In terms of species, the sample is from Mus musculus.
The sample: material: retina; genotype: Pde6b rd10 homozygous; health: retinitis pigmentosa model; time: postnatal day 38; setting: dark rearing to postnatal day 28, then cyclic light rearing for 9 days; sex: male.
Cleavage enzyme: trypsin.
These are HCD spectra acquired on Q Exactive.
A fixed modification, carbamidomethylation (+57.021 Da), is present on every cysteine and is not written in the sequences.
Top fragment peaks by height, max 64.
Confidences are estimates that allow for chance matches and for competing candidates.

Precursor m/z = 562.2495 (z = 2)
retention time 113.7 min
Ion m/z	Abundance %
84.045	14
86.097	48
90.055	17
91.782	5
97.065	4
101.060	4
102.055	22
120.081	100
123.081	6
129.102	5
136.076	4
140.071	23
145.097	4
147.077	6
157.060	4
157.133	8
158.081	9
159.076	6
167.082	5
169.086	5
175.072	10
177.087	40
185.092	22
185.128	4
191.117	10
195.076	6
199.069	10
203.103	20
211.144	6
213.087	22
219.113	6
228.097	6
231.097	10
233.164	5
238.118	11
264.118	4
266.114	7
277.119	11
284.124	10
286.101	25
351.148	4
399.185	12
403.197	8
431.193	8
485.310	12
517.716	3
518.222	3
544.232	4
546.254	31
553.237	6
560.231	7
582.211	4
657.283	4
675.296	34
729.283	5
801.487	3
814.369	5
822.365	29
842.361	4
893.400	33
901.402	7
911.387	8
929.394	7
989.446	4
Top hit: no confident match
Measured neutral mass: 1122.484 Da